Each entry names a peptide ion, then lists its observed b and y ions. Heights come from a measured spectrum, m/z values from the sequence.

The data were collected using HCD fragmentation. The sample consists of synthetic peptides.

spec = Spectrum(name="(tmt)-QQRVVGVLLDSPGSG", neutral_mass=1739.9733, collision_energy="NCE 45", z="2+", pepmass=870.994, data=[(163.071, 0.28, "y2"), (220.093, 0.22, "y3"), (317.146, 1.00, "y4"), (358.229, 0.82, "b1"), (404.178, 0.11, "y5"), (486.287, 0.49, "b2"), (498.811, 0.79, "b7²⁺"), (555.353, 0.54, "b8²⁺"), (611.895, 0.14, "b9²⁺"), (642.388, 0.40, "b3"), (669.409, 0.44, "b10²⁺"), (741.457, 0.08, "b4"), (840.525, 0.10, "b5"), (897.547, 0.43, "b6"), (996.615, 0.32, "b7"), (1109.699, 0.22, "b8"), (1222.783, 0.06, "b9"), (1337.810, 0.40, "b10")])

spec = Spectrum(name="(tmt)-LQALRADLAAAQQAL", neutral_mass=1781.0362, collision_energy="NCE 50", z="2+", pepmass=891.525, data=[(132.102, 0.40, "y1"), (203.139, 0.09, "y2"), (343.254, 0.87, "b1"), (471.313, 1.00, "b2"), (499.303, 0.69, "b7²⁺"), (542.350, 0.85, "b3"), (555.845, 0.09, "b8²⁺"), (591.364, 0.11, "b9²⁺"), (626.882, 0.03, "b10²⁺"), (655.434, 0.28, "b4"), (811.535, 0.04, "b5"), (997.599, 0.16, "b7"), (1110.683, 0.02, "b8"), (1181.720, 0.02, "b9"), (1252.757, 0.02, "b10")])

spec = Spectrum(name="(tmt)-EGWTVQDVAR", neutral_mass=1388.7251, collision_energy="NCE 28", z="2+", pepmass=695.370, data=[(175.119, 0.42, "y1"), (246.156, 0.06, "y2"), (345.224, 1.00, "y3"), (359.213, 0.31, "b1"), (416.234, 0.10, "b2"), (460.251, 0.06, "y4"), (588.310, 0.05, "y5"), (602.314, 0.17, "b3"), (687.378, 0.13, "y6"), (703.361, 0.21, "b4"), (788.426, 0.15, "y7"), (802.430, 0.21, "b5"), (930.488, 0.07, "b6"), (974.505, 0.07, "y8"), (1031.527, 0.24, "y9"), (1045.515, 0.72, "b7"), (1144.584, 0.10, "b8"), (1215.621, 0.13, "b9")])

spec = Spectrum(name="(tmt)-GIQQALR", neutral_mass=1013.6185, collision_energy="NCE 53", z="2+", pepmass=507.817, data=[(175.119, 1.00, "y1"), (244.153, 0.03, "y4²⁺"), (287.192, 0.70, "b1"), (288.203, 0.14, "y2"), (359.240, 0.08, "y3"), (400.276, 0.92, "b2"), (487.299, 0.04, "y4"), (528.334, 0.58, "b3"), (615.357, 0.02, "y5"), (656.393, 0.15, "b4"), (727.430, 0.01, "b5"), (728.441, 0.02, "y6")])

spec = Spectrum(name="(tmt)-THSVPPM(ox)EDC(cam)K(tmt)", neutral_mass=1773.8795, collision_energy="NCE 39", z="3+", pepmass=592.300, data=[(234.642, 0.10, "b2²⁺"), (268.657, 0.03, "y2²⁺"), (278.158, 0.20, "b3²⁺"), (327.692, 0.13, "b4²⁺"), (331.218, 0.11, "b1"), (376.219, 0.08, "b5²⁺"), (376.276, 0.21, "y1"), (468.277, 0.25, "b2"), (512.736, 0.39, "y6²⁺"), (536.306, 0.43, "y2"), (555.309, 1.00, "b3"), (561.262, 0.90, "y7²⁺"), (651.333, 0.21, "y3"), (654.377, 0.77, "b4"), (780.376, 0.30, "y4"), (927.411, 0.07, "y5"), (1024.464, 0.08, "y6")])

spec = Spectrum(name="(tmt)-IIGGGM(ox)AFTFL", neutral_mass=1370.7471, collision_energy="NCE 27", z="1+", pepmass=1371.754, data=[(279.170, 0.01, "y2"), (343.254, 0.54, "b1"), (380.218, 0.01, "y3"), (456.338, 1.00, "b2"), (513.360, 0.33, "b3"), (527.286, 0.03, "y4"), (570.381, 0.28, "b4"), (627.403, 0.27, "b5"), (774.438, 0.43, "b6"), (845.475, 0.65, "b7"), (859.402, 0.01, "y8"), (916.423, 0.11, "y9"), (992.544, 0.96, "b8"), (1093.591, 0.75, "b9"), (1240.660, 0.61, "b10")])